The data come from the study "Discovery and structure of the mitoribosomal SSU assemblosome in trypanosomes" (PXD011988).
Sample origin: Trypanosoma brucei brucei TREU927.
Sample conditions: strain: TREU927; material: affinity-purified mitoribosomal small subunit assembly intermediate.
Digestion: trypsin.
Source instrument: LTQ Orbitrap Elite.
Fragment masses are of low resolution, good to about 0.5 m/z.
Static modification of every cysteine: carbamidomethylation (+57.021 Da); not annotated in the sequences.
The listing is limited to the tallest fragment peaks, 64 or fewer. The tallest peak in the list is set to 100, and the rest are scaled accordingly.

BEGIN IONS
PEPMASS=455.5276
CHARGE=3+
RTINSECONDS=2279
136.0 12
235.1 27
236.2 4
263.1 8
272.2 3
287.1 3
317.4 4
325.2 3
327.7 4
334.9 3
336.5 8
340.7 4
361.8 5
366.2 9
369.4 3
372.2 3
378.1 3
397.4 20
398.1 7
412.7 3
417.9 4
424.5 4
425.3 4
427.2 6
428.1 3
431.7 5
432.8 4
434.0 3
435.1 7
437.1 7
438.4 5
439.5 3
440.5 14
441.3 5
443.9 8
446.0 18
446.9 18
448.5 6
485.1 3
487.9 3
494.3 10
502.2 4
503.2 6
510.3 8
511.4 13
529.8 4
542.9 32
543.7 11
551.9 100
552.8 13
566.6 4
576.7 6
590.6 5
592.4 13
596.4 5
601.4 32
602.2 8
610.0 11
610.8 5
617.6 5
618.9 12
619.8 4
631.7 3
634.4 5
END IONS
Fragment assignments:
- 494.3: y8++
- 551.9: y9++
- 601.4: y10++
- 263.1: b2
- 378.1: b3
- 610.0: b10++
- 542.9: y9-H2O++
- 592.4: y10-H2O++
- 235.1: a2
- 136.0: imm. Y
Match: YVDVTDPFNEK, carrying a calcium ion in place of two protons (+37.947 Da) at an undetermined site, strong
Organism: Trypanosoma brucei